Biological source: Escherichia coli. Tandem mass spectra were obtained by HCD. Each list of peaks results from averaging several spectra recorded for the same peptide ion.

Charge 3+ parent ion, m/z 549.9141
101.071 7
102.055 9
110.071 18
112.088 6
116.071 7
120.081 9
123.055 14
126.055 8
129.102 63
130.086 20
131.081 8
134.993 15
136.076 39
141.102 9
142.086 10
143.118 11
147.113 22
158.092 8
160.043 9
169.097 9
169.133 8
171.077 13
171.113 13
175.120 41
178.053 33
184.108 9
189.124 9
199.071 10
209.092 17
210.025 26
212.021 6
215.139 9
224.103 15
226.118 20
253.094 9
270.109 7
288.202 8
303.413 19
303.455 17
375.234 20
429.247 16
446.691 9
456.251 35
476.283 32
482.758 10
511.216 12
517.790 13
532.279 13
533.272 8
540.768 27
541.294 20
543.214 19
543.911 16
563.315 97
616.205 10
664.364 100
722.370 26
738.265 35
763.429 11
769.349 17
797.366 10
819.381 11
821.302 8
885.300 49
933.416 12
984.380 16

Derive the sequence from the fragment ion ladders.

The precursor at m/z 549.9141 with charge 3+ has a neutral mass of 1646.720 Da.

y-ion series, C-terminus onward, starting at 19.018 (water plus a proton):
y1 175.120: +156.102 = R
y2 288.202: +113.082 = L/I
y3 375.234: +87.032 = S
y4 476.283: +101.049 = T
y5 563.315: +87.032 = S
y6 664.364: +101.049 = T
y7 763.429: +99.065 = V
Last y ion to whole peptide (MH+): 884.30 = a gap (residues unknown)

From a start of one proton (1.007), the b ions read from the N-terminal end:
b? 199.071: +198.064 = a gap (residues unknown)
b? 270.109: +71.038 = A
b? 738.265: +468.156 = a gap (residues unknown)
b? 885.300: +147.035 = M(+15.99)
b? 984.380: +99.080 = V

Partial sequence: [198.064 Da]A[468.156 Da]M[Oxidation]VTSTSLR. Mass does not tell L from I, so L stands for either.

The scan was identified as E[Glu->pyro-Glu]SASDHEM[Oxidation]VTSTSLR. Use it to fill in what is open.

E[Glu->pyro-Glu]S weighs 198.064, for the gap of 198.064.
SDHE weighs 468.160, for the gap of 468.156.
Total: 1646.721 Da calculated, 1646.720 Da from the precursor.

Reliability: very high
Fragment matches:
ion	m/z
Imm-E	102.055
Imm-H	110.071
Imm-R-NH3	112.088
y1-NH3	158.092
a2	171.077
y1	175.120
b2	199.071
DH internal	253.094
b3	270.109
y2	288.202
y3	375.234
y4	476.283
b10^2+	543.214
parent-H2O^3+	543.911
y5	563.315
y6	664.364
b7	738.265
y7	763.429
b8-CH4SO	821.302
b8	885.300
b9	984.380